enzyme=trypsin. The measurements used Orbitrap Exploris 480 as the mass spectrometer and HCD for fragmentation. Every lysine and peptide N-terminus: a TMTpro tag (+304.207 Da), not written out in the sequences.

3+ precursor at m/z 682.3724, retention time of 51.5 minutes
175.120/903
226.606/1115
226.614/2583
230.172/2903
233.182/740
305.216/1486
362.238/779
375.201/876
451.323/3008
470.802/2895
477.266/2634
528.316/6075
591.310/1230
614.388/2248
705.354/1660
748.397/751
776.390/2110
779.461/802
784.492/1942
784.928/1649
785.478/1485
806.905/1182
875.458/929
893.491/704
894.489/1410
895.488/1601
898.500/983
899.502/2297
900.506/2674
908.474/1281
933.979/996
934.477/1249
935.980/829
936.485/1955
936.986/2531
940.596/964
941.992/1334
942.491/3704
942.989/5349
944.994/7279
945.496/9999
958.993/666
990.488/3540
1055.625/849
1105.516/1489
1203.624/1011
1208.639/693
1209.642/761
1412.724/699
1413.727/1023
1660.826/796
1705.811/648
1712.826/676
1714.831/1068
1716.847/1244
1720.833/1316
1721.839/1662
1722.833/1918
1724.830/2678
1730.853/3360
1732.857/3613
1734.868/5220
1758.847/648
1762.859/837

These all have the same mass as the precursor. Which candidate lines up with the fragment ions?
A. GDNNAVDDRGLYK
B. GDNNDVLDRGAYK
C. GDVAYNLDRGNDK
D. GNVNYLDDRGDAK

GDNNAVDDRGLYK (A).

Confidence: 99%
Explained peaks: 305.216 tag ion; 362.238 b1; 451.323 y1; 470.802 y5²⁺; 477.266 b2; 528.316 y6²⁺; 591.310 b3; 614.388 y2; 705.354 b4; 748.397 a5; 776.390 b5; 784.492 y4; 784.928 y11²⁺; 875.458 b6; 940.596 y5; 990.488 b7; 1055.625 y6; 1105.516 b8